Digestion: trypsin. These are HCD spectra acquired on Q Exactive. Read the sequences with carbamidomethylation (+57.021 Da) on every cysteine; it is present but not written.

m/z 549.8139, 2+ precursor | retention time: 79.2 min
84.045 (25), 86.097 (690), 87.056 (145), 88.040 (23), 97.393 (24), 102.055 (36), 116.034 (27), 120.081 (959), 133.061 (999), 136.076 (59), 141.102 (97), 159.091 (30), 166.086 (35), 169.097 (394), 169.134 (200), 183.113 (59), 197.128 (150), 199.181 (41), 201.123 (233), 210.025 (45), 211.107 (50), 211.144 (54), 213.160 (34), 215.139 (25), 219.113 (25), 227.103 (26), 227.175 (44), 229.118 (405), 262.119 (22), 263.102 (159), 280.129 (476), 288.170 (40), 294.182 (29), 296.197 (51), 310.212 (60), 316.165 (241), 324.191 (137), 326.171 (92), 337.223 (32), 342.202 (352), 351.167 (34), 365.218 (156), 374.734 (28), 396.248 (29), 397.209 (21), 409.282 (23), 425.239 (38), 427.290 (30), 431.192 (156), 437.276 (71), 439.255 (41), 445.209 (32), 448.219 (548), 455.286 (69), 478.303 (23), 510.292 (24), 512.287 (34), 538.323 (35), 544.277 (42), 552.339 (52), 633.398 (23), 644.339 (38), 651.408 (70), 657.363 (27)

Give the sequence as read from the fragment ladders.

With m/z 549.8139 and charge 2+, the precursor has a neutral mass of 1097.613 Da.

y ladder as read from the C-terminus, with water plus a proton (19.018) as the base:
y1 133.061: +114.043 = N
y2 280.129: +147.068 = F
y3 351.167: +71.038 = A
y4 448.219: +97.052 = P
y6 644.339: +196.120 = a gap that fits P + V (order open)
Step from the final y ion to the whole peptide (MH+): 454.28 = residues left unassigned

Starting from a proton (1.007), the b series reads from the N-terminus:
b2 229.118: +228.111 = a gap that fits D + L/I, or E + V, or M + P (order open)
b3 342.202: +113.084 = L/I
b4 455.286: +113.084 = L/I
b5 552.339: +97.053 = P
b6 651.408: +99.069 = V

That gives [gap 228.111]LLPVPAFN; these steps do not settle the rest. Mass does not tell L from I, so L stands for either.

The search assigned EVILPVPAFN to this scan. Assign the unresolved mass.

EV weighs 228.111, for the gap of 228.111.
The whole peptide comes to 1097.612 Da, against 1097.613 measured.

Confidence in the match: 99%
Fragment matches:
133.06 y1
120.08 F immonium
86.10 L/I immonium
448.22 y4
280.13 y2
229.12 b2
169.10 internal PA
342.20 b3
316.17 internal PAF
201.12 a2
169.13 internal PV-CO
263.10 y2-NH3
365.22 internal PVPA
431.19 y4-NH3
197.13 internal PV
87.06 N immonium
324.19 b3-H2O
141.10 internal PA-CO
437.28 b4-H2O
651.41 b6
455.29 b4
310.21 internal LPV
211.14 internal LP
552.34 b5
211.11 b2-H2O
227.18 internal IL
199.18 internal IL-CO
644.34 y6
102.06 a1
512.29 internal PVPAF
213.16 internal VI
351.17 y3
427.29 a4
294.18 internal PVP
116.03 y1-NH3
219.11 internal AF
84.05 E-H2O immonium
633.40 b6-H2O
262.12 y2-H2O